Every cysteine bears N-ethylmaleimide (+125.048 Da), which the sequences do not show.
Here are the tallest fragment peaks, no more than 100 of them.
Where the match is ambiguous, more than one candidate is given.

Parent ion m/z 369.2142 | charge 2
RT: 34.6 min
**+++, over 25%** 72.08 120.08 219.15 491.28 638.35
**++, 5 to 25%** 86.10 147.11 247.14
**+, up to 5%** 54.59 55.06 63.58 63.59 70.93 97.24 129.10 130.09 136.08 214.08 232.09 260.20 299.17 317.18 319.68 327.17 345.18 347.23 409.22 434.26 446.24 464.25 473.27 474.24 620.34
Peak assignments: y1+ +K at 147.11 | y2+ +I at 260.20 | y3+ +S at 347.23 | y4+ +S at 434.26 | y5+ +G at 491.28 | y6+ +F at 638.35 | y6++ at 319.68 | b2+ +VF at 247.14 | y1-H2O+ at 129.10 | y1-NH3+ at 130.09 | y5-H2O+ at 473.27 | y6-H2O+ at 620.34 | a2+ at 219.15 | GSS-H2O internal at 214.08 | GSS internal at 232.09 | GSSI internal at 345.18 | immonium V at 72.08 | immonium L/I at 86.10 | immonium F at 120.08
Peptide: VFGSSIK
Confidence: high
Modifications: none
Backbone bonds with an ion: 6 of 6
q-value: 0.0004
Precursor neutral mass: 736.414 Da
Order not fixed by the main ion series: none

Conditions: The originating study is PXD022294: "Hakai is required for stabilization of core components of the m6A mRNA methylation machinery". Sample source (organism): Drosophila melanogaster. The sample: strain: S2R+; material: cells; silac mix: Hakai knockdown (heavy) vs lacZ control knockdown (light), forward. enzyme=trypsin. Setup: Q Exactive Plus, HCD.